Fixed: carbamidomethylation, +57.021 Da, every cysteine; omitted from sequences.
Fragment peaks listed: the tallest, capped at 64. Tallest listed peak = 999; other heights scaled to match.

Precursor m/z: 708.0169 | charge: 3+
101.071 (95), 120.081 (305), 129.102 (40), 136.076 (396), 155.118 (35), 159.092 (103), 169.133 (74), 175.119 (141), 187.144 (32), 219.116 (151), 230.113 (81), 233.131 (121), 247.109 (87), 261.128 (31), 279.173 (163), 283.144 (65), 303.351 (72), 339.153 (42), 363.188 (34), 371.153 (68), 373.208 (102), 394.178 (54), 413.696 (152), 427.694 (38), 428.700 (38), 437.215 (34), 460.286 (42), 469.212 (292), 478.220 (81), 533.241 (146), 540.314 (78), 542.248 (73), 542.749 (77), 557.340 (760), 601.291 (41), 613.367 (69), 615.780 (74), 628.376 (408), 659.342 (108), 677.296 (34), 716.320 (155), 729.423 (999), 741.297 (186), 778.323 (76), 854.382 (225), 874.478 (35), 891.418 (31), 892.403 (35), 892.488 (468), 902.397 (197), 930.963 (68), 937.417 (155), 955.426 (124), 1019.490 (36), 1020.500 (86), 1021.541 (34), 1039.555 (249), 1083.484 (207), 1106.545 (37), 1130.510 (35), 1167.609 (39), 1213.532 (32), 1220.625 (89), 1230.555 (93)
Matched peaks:
101.071  imm Q
120.081  imm F
136.076  imm Y
175.119  y(1)+
219.116  a(2)+
230.113  int TQ
247.109  b(2)+
279.173  y(5)++
371.153  b(6)++
427.694  b(7)++
460.286  y(4)+
469.212  b(8)-H2O++
478.220  b(8)++
533.241  b(9)-H2O++
540.314  y(5)-NH3+
542.248  b(9)++
542.749  b(9)++ isotope
557.340  y(5)+
615.780  b(10)++
628.376  y(6)+
677.296  b(6)-CH4SO+
729.423  y(7)+
741.297  b(6)+
854.382  b(7)+
874.478  y(8)-H2O+
892.488  y(8)+
937.417  b(8)-H2O+
955.426  b(8)+
1019.490  b(9)-CH4SO+
1021.541  y(9)-H2O+
1039.555  y(9)+
1083.484  b(9)+
1167.609  y(10)+
1213.532  b(10)-NH3+
1230.555  b(10)+
Top hit: M(ox)VQDHNITQFYTAPTAIR
Match confidence: 99%
PTMs: oxidation on M1
Mass error: -1.2 ppm
Explained intensity: 76%
Cleavages seen: 11 of 17
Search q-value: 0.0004
Precursor neutral mass: 2121.029 Da

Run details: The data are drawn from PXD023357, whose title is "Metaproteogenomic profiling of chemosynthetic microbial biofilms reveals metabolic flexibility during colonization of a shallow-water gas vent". Experimental condition: organism: microbial mat metagenome (Epsilon- and Gammaproteobacteria); material: filamentous microbial biofilm; setting: shallow-water marine gas vent, about 3 m depth; extract: total protein, Laemmli buffer and urea, in-gel trypsin digest; method: label-free nanoLC-MS/MS, C18, Q Exactive HF, data-dependent acquisition. Cleaved with trypsin.